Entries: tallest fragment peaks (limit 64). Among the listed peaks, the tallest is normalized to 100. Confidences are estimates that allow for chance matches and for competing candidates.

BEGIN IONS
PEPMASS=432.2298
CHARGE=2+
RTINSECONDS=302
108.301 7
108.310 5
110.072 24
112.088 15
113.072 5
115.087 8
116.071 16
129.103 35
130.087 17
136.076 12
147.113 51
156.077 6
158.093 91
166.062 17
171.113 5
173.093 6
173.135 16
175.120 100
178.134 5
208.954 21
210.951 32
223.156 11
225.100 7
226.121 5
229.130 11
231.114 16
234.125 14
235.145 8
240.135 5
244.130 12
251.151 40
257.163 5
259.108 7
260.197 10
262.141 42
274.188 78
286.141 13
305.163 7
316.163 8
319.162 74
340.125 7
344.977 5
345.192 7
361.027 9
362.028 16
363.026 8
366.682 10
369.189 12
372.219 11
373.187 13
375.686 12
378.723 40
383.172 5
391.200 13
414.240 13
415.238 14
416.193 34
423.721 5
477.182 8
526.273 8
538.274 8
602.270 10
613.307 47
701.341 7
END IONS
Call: LHSHDVR, firm
Mods: none
Chemical formula: C36H58N14O11
Calculated monoisotopic mass: 862.4409 Da
Precursor error: +4.7 ppm
Explained intensity: 38%
Backbone bonds with an ion: 5 of 6
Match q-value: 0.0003
Observed mass: 862.445 Da
Peak annotations: immonium H 110.072, immonium R-NH3 112.088, y1-NH3+ 158.093, y1+ 175.120, a2+ 223.156, b2+ 251.151, y2-NH3+ 257.163, y2+ 274.188, internal-SHD 340.125, y6-H2O++ 366.682, y6++ 375.686, internal-HSHD 477.182, y4+ 526.273, y5+ 613.307

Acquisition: Source organism: Homo sapiens. Experimental condition: strain: U-2 OS; material: cells. Proteins were digested with trypsin. How were the spectra acquired? On Q Exactive HF, using HCD.